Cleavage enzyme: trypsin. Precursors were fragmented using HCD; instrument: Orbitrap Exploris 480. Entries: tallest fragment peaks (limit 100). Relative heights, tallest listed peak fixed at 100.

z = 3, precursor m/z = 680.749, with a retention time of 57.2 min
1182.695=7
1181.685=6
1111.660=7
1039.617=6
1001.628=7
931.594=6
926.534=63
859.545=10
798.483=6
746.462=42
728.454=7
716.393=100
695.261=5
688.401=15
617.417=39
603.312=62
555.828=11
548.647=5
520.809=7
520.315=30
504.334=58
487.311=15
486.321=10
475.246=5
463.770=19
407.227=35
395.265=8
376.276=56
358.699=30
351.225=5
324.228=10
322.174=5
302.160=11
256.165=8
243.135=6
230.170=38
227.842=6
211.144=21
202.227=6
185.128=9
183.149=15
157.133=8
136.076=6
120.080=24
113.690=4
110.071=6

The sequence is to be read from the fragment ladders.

With m/z 680.749 and charge 3+, the precursor has a neutral mass of 2039.225 Da.

y ions, from the C-terminus, starting at water plus a proton (19.018):
y1 376.276: +357.258 = K(+229.16)
y2 504.334: +128.058 = Q
y3 617.417: +113.083 = L/I
y4 746.462: +129.045 = E
y5 859.545: +113.083 = L/I
y7 1001.628: +142.083 = a gap consistent with A + A
From the last y ion to the intact peptide (MH+): 1038.60 = an unread stretch

The b ions, taken from the N-terminus, build up from a proton (1.007):
b(n) 603.312: +602.305 = an unread stretch
b(n) 716.393: +113.081 = L/I
b(n) 926.534: +210.141 = a gap that could be L/I + P
b(n) 1039.617: +113.083 = L/I
b(n) 1181.685: +142.068 = a gap consistent with A + A

Reading, N- to C-terminus: [gap 602.305]L[gap 210.141]L[gap 142.068]LELQK[TMT6plex] (unresolved stretches are given as masses). L = Leu or Ile.

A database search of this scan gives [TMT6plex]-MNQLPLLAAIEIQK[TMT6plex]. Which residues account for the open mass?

[TMT6plex]-MNQ accounts for the 602.305 gap (calc. 602.305).
PL accounts for the 210.141 gap (calc. 210.137).
AA accounts for the 142.068 gap (calc. 142.074).
Calculated mass 2039.222 Da; observed 2039.225 Da.

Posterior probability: 0.99
Matched peaks: {"internal LA-CO": 157.133, "internal LP-CO": 183.149, "internal LA": 185.128, "internal LP": 211.144, "cleaved tag": 230.170, "internal IE": 243.135, "internal LAA": 256.165, "internal LPL": 324.228, "y(1)": 376.276, "internal PLLA": 395.265, "y(2)-H2O": 486.321, "y(2)-NH3": 487.311, "y(2)": 504.334, "b(3)": 603.312, "y(3)": 617.417, "a(4)": 688.401, "b(4)": 716.393, "y(4)-H2O": 728.454, "y(4)": 746.462, "y(5)": 859.545, "b(6)": 926.534, "y(7)": 1001.628, "b(7)": 1039.617, "b(9)": 1181.685, "b(9) M+1": 1182.695}